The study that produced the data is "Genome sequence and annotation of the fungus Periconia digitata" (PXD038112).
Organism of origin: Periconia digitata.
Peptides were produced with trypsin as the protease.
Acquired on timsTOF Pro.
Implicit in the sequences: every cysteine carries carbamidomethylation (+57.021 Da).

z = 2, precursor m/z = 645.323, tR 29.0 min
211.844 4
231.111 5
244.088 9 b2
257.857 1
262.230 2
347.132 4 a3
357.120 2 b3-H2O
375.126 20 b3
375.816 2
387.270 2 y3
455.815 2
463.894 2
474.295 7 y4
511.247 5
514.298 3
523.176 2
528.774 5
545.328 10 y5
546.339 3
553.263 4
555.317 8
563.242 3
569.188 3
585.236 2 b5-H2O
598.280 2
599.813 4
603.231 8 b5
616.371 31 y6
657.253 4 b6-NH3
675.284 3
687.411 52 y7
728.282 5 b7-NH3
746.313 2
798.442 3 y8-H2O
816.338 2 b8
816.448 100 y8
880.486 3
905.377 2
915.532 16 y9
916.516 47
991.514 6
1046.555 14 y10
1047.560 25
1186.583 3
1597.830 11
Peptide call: NEMVEAAASVIR
Reliability: 99%
Mods: none | Formula: C53H92N16O19S | Calculated mass: 1288.6445 Da | Backbone bonds with an ion: 8 of 11 | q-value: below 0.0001 | Protein match: eIF-2-alpha kinase activator GCN1 (PDIGIT_LOCUS8385, A0A9W4UG04) | Protein positions: 1264-1275 | Precursor neutral mass: 1288.631 Da | Order not shown by the fragments: N1-E2, V10-R12